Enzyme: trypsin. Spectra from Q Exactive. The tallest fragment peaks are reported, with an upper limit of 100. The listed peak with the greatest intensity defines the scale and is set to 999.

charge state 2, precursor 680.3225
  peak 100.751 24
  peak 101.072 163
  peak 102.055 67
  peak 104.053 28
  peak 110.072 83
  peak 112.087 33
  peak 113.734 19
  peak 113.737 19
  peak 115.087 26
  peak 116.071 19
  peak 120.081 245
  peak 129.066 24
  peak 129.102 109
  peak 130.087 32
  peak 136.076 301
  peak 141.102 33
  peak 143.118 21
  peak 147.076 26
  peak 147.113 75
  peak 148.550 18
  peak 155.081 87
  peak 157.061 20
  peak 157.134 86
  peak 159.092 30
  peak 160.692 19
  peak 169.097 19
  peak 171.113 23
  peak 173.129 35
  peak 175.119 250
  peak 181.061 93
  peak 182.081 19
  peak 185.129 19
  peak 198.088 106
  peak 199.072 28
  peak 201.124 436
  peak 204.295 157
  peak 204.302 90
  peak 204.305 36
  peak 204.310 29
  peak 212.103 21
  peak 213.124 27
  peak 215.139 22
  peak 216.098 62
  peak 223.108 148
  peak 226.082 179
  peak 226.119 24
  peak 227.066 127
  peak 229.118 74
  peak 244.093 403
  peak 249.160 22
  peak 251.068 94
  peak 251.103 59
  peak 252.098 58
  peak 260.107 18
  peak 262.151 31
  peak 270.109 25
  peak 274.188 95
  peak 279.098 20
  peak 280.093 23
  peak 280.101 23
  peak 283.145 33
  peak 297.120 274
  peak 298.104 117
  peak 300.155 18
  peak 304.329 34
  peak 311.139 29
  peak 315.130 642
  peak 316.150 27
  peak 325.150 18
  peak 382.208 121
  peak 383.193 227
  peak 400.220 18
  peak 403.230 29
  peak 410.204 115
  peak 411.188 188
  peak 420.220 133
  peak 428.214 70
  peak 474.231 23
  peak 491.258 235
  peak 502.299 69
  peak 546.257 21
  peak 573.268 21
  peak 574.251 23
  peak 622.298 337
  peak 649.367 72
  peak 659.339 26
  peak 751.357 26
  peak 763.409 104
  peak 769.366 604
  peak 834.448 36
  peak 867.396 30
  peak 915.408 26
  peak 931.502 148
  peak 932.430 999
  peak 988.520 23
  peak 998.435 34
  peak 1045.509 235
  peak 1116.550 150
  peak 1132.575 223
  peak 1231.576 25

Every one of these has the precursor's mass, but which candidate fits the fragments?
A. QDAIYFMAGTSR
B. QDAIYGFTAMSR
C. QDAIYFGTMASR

Chosen: A (QDAIYFMAGTSR).

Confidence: very strong
Assignments: 175.12 y1+ | 262.15 y2+ | 420.22 y4+ | 491.26 y5+ | 622.30 y6+ | 769.37 y7+ | 932.43 y8+ | 1045.51 y9+ | 1116.55 y10+ | 1231.58 y11+ | 244.09 b2+ | 315.13 b3+ | 428.21 b4+ | 474.23 y5-NH3+ | 751.36 y7-H2O+ | 915.41 y8-NH3+ | 226.08 b2-H2O+ | 227.07 b2-NH3+ | 297.12 b3-H2O+ | 298.10 b3-NH3+ | 410.20 b4-H2O+ | 411.19 b4-NH3+ | 573.27 b5-H2O+ | 574.25 b5-NH3+ | 101.07 a1+ | 216.10 a2+ | 400.22 a4+ | 129.07 AG internal | 157.13 AI-CO internal | 185.13 AI internal | 260.11 MAG internal | 283.15 YF-CO internal | 300.16 DAI internal | 311.14 YF internal | 104.05 imm(M) | 112.09 imm(R-NH3) | 120.08 imm(F) | 136.08 imm(Y)